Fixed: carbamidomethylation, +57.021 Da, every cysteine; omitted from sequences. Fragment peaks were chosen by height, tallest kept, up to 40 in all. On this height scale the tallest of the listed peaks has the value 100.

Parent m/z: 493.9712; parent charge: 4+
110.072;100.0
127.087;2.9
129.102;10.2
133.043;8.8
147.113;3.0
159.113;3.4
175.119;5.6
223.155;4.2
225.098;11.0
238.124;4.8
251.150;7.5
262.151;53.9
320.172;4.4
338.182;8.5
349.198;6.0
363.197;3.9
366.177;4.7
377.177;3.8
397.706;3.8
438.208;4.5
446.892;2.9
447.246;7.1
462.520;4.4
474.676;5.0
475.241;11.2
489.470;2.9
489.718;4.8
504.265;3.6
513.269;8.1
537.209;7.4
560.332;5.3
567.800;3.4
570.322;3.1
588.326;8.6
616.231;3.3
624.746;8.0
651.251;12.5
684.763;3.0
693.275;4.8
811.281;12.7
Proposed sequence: HSLHLHSVNHCNCN[+0.9840]SR
Confidence: 0.99
Modifications: deamidation on N14; Molecular formula: C78H121N31O26S2; Calculated monoisotopic mass: 1971.8540 Da; Explained intensity: 89%; Bond coverage: 12 of 15; Taxon: Homo sapiens; Precursor neutral mass: 1971.856 Da; Residues whose order the peaks leave open: H1-S2, S7-N9
Annotated peaks: [(175.119, "y1"), (262.151, "y2"), (377.177, "y3"), (537.209, "y4"), (651.251, "y5"), (811.281, "y6"), (474.676, "y7^2"), (624.746, "y10^2"), (693.275, "y11^2"), (462.520, "y11^3"), (225.098, "b2"), (338.182, "b3"), (475.241, "b4"), (238.124, "b4^2"), (588.326, "b5"), (363.197, "b6^2"), (513.269, "b9^2"), (616.231, "y10-NH3^2"), (684.763, "y11-NH3^2"), (320.172, "b3-H2O"), (397.706, "b7-H2O^2"), (504.265, "b9-H2O^2"), (447.246, "a4"), (560.332, "a5"), (489.470, "prec-H2O^4"), (489.718, "prec-NH3^4"), (223.155, "internal LH-CO"), (251.150, "internal LH"), (438.208, "internal HSVN"), (110.072, "imm. H"), (133.043, "imm. C(cam)")]

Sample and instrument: The specimen is from Homo sapiens. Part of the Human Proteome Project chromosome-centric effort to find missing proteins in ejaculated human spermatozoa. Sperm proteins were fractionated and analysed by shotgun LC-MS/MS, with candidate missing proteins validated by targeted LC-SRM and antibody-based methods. Experimental condition: material: ejaculated spermatozoa. The digestion used trypsin. Fragmented by HCD.